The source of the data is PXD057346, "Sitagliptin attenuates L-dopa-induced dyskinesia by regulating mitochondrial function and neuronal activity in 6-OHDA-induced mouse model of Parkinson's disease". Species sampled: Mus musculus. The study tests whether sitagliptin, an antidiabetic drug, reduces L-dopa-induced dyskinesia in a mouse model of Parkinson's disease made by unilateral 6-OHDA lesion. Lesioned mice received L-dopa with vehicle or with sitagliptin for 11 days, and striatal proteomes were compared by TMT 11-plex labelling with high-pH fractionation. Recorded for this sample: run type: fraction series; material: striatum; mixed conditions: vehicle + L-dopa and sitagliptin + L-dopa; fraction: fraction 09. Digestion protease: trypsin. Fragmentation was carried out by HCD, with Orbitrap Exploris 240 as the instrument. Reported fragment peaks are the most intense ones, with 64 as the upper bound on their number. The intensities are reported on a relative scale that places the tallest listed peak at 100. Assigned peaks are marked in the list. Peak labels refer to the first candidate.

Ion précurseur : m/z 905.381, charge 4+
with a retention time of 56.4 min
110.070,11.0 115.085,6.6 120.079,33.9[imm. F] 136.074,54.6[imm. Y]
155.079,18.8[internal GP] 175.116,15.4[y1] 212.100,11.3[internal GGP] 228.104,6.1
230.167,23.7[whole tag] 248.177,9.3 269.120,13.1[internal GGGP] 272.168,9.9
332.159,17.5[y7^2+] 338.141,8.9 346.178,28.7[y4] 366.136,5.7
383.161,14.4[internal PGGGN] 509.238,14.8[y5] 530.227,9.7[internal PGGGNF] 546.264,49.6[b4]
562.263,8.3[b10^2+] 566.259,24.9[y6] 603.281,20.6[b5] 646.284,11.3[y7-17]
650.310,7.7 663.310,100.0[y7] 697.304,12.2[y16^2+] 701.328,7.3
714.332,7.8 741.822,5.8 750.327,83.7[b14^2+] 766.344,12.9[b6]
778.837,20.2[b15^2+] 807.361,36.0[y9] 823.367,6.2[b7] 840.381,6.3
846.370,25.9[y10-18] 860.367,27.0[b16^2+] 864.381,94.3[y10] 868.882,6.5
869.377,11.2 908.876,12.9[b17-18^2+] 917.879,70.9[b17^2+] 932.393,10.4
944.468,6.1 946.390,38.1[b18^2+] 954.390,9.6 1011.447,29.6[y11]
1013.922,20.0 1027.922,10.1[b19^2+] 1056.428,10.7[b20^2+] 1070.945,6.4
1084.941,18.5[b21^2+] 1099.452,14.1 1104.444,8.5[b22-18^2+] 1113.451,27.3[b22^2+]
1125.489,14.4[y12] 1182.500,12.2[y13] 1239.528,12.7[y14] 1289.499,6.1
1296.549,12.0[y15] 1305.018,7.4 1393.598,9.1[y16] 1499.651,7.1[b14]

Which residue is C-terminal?
Arginine, written R.

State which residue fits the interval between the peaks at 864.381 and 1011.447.
The spacing of 147.066 matches phenylalanine (F), whose residue mass is 147.068.

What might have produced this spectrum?
1. (tmt)-GGSDGYGSGRGFGDGYN(deam)GYGGGPGGGNFGGSPGYGGGR - almost certain

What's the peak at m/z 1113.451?
The signal at m/z 1113.451 corresponds to b22^2+, namely the first 22 residues (GGSDGYGSGRGFGDGYNGYGGG), charge 2+.